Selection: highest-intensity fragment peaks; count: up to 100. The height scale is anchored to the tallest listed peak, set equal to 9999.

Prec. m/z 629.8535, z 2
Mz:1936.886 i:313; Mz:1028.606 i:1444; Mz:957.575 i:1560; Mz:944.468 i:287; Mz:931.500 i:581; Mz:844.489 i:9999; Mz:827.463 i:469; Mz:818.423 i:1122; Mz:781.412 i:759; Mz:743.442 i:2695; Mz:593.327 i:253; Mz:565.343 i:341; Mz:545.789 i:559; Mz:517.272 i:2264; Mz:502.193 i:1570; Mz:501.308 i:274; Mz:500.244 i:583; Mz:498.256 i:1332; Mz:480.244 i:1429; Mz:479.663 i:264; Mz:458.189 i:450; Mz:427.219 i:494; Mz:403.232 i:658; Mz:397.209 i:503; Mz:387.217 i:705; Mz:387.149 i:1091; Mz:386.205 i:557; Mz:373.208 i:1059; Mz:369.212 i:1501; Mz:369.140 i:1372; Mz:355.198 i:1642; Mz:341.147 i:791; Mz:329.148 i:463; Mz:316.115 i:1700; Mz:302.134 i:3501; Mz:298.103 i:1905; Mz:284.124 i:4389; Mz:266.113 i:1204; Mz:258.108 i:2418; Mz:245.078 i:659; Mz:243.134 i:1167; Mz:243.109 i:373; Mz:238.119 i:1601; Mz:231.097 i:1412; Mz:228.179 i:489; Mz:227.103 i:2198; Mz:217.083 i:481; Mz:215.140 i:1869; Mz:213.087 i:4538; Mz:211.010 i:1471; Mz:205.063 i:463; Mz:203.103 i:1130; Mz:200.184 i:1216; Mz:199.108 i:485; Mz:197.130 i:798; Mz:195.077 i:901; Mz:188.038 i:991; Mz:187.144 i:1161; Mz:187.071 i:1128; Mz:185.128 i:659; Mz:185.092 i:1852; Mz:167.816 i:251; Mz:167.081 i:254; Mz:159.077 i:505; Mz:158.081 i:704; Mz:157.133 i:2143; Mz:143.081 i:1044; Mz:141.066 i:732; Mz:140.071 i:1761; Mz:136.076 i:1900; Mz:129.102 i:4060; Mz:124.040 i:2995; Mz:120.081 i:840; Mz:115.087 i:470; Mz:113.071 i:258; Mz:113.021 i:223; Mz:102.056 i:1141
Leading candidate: ETAITILNQQK [99%]
PTMs: none
Formula: C54H95N15O19
Backbone bonds with an ion: 7 of 10
Measured neutral mass: 1257.692 Da
Fragment assignments: y3 403.232 | y4 517.272 | y6 743.442 | y7 844.489 | y8 957.575 | y9 1028.606 | y10(2+) 565.343 | b2 231.097 | b3 302.134 | y1-H2O 129.102 | y3-NH3 386.205 | y4-NH3 500.244 | y7-NH3 827.463 | b2-H2O 213.087 | b3-H2O 284.124 | b4-H2O 397.209 | b5-H2O 498.256 | a1 102.056 | a2 203.103

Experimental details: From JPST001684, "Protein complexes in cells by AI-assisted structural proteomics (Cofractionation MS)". The sample material stems from Bacillus subtilis subsp. subtilis str. 168. Proteolysis was carried out with trypsin. MS used: Q Exactive.